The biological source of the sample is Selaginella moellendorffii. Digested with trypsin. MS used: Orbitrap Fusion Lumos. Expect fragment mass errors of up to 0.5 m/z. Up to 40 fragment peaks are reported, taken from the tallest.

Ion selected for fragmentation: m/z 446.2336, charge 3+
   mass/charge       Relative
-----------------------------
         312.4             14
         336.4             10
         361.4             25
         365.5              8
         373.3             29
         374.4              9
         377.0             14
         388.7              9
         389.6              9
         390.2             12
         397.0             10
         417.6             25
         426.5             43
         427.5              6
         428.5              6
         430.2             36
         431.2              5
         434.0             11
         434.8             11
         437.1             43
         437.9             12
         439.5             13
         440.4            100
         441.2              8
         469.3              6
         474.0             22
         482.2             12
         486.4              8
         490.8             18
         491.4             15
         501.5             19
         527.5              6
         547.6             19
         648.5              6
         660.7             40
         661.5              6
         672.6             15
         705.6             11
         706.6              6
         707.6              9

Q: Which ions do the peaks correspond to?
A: y3 = 373.3 | y5^2 = 312.4 | y6^2 = 377.0 | y8^2 = 490.8 | y9^2 = 547.6 | y9^3 = 365.5 | y7^2 or b7^2 = 426.5 | p-H2O^3 = 440.4 | y3+i = 374.4

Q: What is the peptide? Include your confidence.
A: QDIEVEHIPTR
Confidence: secure, 99%

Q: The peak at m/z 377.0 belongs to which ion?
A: Ion y6^2 is the peak at m/z 377.0: the last 6 residues (EHIPTR), charge 2+.

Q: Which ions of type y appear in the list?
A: y3, y5, y6, y8 and y9.